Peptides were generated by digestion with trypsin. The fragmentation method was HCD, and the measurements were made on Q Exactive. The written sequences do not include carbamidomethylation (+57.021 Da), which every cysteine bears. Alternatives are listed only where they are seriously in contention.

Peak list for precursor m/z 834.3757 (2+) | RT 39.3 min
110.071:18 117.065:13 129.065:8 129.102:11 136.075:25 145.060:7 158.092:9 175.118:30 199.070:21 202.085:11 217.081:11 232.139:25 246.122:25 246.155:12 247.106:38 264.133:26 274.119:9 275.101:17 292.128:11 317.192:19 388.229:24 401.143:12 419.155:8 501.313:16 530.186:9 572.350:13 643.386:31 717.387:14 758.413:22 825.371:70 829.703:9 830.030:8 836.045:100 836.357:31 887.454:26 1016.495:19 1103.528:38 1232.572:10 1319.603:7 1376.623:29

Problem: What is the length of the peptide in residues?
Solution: Number of residues: 16.

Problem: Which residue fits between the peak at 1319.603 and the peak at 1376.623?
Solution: The spacing of 57.020 matches glycine (G), whose residue mass is 57.021.

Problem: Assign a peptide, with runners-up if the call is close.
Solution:
#1 QYGSESEEDAALAAAR - 99%

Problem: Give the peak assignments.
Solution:
117.065 internal GS-CO
136.075 immonium Y
145.060 internal GS
158.092 y1-NH3
175.118 y1
199.070 internal SE-H2O
217.081 internal SE
246.155 y2
264.133 a2
274.119 b2-H2O
275.101 b2-NH3
292.128 b2
317.192 y3
388.229 y4
419.155 b4-NH3
501.313 y5
572.350 y6
643.386 y7
758.413 y8
825.371 p-H2O^2+
887.454 y9
1016.495 y10
1103.528 y11
1232.572 y12
1319.603 y13
1376.623 y14

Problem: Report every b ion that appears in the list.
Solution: b2.